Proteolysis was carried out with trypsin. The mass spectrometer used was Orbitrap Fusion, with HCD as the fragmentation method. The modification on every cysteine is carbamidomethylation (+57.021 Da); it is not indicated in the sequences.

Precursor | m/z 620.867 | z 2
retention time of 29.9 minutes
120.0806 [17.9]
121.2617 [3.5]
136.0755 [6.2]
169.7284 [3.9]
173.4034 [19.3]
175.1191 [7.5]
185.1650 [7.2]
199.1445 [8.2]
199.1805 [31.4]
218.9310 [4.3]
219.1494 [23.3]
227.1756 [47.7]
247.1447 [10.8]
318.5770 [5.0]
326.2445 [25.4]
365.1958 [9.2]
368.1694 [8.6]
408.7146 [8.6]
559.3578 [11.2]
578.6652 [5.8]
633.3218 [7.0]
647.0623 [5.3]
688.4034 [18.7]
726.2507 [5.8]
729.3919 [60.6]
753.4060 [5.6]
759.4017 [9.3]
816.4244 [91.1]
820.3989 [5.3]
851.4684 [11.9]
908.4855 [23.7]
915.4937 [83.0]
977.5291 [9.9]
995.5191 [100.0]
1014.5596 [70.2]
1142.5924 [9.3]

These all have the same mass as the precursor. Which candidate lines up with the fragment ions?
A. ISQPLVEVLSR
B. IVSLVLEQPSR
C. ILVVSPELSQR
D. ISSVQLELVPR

C
b and y ion matches: 1 for A, 3 for B, 9 for C and 1 for D.

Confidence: confident
Assigned peaks: 175.1191 [y1], 729.3919 [y6], 365.1958 [y6++], 816.4244 [y7], 408.7146 [y7++], 915.4937 [y8], 1014.5596 [y9], 227.1756 [b2], 326.2445 [b3], 199.1805 [a2], 199.1445 [internal VV]